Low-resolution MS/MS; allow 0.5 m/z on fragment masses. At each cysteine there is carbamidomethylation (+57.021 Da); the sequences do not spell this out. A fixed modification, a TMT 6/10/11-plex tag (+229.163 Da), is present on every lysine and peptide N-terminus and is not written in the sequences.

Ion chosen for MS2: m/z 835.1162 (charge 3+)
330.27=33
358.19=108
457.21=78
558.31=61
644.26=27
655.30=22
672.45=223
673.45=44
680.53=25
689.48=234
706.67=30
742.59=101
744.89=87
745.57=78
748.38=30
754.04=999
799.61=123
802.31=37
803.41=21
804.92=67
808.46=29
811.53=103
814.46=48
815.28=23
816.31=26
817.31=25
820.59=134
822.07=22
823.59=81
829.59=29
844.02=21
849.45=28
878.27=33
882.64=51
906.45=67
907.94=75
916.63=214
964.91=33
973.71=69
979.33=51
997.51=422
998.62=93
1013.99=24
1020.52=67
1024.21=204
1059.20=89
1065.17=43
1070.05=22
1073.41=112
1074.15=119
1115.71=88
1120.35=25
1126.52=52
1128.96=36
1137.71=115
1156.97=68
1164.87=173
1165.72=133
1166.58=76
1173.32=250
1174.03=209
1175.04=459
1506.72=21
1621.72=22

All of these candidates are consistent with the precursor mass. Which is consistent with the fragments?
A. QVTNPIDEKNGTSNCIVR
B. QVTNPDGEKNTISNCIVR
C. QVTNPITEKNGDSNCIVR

(A)
Totals of matched b and y ions: 27 for A, 16 for B and 18 for C.

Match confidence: 0.99
Assigned peaks: a1 = 330.27; b1 = 358.19; b2 = 457.21; b3 = 558.31; b4-NH3 = 655.30; b4 = 672.45; b4 iso1 = 673.45; y10-H2O++ = 680.53; y10++ = 689.48; b9++ = 742.59; y11-H2O++ = 744.89; y6 = 748.38; y11++ = 754.04; b10++ = 799.61; y12++ = 811.53; y7 = 849.45; b6 = 882.64; y8 = 906.45; y14++ = 916.63; y15++ = 973.71; b7 = 997.51; b7 iso1 = 998.62; y9 = 1020.52; y16++ = 1024.21; b15++ = 1059.20; y17++ = 1073.41; b16++ = 1115.71; b8 = 1126.52; b17++ = 1164.87; y11 = 1506.72; y12 = 1621.72